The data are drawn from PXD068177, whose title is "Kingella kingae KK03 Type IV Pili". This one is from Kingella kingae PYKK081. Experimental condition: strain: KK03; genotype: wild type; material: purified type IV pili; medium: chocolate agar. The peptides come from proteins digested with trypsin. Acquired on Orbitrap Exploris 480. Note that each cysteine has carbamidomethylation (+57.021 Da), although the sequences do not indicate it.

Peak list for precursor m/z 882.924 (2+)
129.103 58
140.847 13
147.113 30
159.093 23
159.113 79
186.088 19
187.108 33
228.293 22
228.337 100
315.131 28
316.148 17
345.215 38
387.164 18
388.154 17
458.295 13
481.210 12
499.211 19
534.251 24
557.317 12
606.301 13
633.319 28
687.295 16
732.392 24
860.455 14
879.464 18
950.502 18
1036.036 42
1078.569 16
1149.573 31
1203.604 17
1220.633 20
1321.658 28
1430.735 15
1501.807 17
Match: NAEETAAQAFVVNTGDK [0.99]
Calculated mass: 1763.8326 Da
Matched intensity: 42%
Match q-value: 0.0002
Neutral mass: 1763.833 Da
Order taken from the database: N1-A2, N13-D16
Fragment assignments:
- 129.103: y1-18
- 147.113: y1
- 186.088: b2
- 315.131: b3
- 534.251: y5
- 633.319: y6
- 687.295: b7
- 732.392: y7
- 879.464: y8
- 950.502: y9
- 1078.569: y10
- 1149.573: y11
- 1203.604: y12-17
- 1220.633: y12
- 1321.658: y13